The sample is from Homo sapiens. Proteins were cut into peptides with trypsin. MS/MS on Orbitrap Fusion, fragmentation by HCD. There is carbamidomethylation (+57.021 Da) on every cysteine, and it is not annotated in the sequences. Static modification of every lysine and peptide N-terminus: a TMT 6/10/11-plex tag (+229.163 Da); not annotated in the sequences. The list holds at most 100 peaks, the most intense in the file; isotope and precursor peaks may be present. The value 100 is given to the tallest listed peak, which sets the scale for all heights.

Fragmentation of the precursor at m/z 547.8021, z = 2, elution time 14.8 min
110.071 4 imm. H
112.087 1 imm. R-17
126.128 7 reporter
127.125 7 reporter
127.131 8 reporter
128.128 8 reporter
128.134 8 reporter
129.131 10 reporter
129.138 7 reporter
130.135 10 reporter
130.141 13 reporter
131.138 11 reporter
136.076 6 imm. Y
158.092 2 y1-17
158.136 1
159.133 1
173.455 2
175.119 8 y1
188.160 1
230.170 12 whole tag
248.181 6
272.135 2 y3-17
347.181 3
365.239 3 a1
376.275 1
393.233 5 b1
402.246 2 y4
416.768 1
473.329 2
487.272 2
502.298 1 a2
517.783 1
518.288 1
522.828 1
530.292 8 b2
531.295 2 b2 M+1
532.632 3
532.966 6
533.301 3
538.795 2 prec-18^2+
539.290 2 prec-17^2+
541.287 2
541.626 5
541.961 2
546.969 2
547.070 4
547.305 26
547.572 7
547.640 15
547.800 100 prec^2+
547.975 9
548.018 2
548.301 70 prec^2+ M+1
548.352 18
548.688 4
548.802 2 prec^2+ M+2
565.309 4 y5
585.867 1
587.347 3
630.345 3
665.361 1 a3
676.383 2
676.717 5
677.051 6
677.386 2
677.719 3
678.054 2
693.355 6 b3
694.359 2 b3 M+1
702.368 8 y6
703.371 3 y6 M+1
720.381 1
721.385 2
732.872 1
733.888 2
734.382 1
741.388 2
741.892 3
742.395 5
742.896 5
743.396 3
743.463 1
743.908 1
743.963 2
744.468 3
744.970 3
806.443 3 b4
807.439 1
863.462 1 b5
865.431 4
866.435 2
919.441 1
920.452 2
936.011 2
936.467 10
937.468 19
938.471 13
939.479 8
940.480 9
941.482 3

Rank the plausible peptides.
YHYLGGR - 99%

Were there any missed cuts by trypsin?
Missed cleavages: none.

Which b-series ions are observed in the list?
b1, b2, b3, b4 and b5.

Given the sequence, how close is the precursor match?
Theoretical m/z 547.8009; mass error +2.3 ppm.